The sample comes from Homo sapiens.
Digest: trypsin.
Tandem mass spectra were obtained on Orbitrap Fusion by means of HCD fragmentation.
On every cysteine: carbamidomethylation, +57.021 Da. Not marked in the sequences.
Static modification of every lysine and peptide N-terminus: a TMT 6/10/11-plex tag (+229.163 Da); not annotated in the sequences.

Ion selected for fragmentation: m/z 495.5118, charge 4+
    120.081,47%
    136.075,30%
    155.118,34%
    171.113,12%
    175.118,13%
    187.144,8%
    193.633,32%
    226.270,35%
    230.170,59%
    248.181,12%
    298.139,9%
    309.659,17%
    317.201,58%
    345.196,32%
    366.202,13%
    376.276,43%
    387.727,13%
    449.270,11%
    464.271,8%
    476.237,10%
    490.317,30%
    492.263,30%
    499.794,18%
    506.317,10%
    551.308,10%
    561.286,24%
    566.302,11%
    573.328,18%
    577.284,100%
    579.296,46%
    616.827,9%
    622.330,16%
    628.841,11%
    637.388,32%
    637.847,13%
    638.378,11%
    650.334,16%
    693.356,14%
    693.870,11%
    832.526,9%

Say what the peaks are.
imm(F) at 120.081, whole tag at 230.170, a1 at 317.201, b1 at 345.196, y1 at 376.276, y4++ at 387.727, a2 at 464.271, y2 at 490.317, b2 at 492.263, b3-H2O at 561.286, y7++ at 566.302, b3 at 579.296, y8++ at 616.827, y3 at 637.388, b4 at 650.334

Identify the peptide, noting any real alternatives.
DFSAPTLEDHFNK
Reliability: 0.99
Competing matches: none

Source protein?
Microfibrillar-associated protein 1 (MFAP1, P55081), residues 359 to 371.

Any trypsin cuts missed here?
No site was missed.